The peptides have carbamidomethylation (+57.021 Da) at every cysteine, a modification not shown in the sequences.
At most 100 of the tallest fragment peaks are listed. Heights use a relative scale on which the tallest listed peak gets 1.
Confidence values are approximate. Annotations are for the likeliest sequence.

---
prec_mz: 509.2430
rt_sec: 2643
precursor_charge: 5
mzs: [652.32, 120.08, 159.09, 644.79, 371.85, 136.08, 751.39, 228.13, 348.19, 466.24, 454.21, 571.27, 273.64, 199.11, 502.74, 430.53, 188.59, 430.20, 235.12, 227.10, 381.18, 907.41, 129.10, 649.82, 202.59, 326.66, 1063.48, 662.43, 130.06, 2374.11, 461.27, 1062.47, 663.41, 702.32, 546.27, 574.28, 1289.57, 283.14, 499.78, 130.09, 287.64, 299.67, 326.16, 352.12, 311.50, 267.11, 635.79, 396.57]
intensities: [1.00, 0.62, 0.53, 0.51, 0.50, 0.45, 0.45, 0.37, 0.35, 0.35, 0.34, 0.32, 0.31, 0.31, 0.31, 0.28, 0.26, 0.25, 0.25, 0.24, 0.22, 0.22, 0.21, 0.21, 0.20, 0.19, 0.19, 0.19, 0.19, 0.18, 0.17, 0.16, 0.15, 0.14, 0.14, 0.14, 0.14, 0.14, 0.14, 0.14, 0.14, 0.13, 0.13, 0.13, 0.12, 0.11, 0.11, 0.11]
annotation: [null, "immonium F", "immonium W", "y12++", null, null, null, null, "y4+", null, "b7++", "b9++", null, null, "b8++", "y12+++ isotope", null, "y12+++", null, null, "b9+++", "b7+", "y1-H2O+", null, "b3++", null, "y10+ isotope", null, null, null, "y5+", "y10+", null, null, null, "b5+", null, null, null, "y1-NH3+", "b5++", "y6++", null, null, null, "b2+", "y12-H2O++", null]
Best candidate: HEHGLFWPHLPESDFDHIGSGK - very high, 99%
Modifications: none
Calculated monoisotopic mass: 2541.1826 Da
Intensity explained: 45%
Cleavages seen: 11 of 21
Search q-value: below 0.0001
Protein match: Histone deacetylase 6 (hda-6, Q20296)
Protein's organism: Caenorhabditis elegans

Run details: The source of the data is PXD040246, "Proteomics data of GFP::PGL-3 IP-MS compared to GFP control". This sample is of Caenorhabditis elegans origin. Sample details: material: embryos; treatment: heat stress (26 °C); extract: GFP-Trap immunoprecipitation. Digestion: trypsin. Mass spectrometer: Orbitrap Exploris 480. Fragmentation method: HCD.